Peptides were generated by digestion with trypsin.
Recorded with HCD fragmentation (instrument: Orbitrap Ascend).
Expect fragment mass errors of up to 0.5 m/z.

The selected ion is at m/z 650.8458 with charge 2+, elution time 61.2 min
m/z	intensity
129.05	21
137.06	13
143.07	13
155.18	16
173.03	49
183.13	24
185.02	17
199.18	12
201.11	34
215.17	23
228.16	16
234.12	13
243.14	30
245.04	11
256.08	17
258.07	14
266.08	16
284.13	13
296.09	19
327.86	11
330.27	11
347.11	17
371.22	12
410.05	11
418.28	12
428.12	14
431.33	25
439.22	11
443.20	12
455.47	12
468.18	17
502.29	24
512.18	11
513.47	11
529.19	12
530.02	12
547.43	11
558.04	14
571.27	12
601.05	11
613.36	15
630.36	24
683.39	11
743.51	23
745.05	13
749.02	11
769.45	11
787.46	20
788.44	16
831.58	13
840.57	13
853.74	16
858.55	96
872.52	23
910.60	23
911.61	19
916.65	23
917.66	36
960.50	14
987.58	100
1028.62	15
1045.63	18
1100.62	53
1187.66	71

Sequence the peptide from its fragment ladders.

The neutral mass of the precursor (m/z 650.8458, 2+) is 1299.677 Da.

y series read C-terminus first; origin at water plus a proton (19.018):
y 155.18: +136.16 = a gap that this step does not resolve
y 284.13: +128.95 = E
y 431.33: +147.20 = F
y 502.29: +70.96 = A
y 630.36: +128.07 = K/Q
y 743.51: +113.15 = L/I
y 858.55: +115.04 = D
y 987.58: +129.03 = E
y 1100.62: +113.04 = L/I
y 1187.66: +87.04 = S
Mass difference, last y ion to MH+: 113.02 = L/I

b-ion ladder, read starting at the N-terminus, from a single proton (1.007):
b2 201.11: +200.10 = possibly A + E, or L/I + S, or T + V (order not shown)
b4 443.20: +242.09 = possibly E + L/I, or K/Q + N (order not shown)

Partial sequence: LSLEDL(K/Q)AFE[136.16]. L is written for L/I.

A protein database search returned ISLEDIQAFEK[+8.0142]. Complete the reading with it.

K[+8.0142] weighs 136.109, for the gap of 136.16.
Peptide mass: 1299.680 Da (calculated).

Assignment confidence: very high, 99%
Annotation: 155.18 -> y1; 173.03 -> a2; 183.13 -> b2-H2O; 201.11 -> b2; 284.13 -> y2; 431.33 -> y3; 443.20 -> b4; 502.29 -> y4; 613.36 -> y5-NH3; 630.36 -> y5; 743.51 -> y6; 858.55 -> y7; 987.58 -> y8; 1100.62 -> y9; 1187.66 -> y10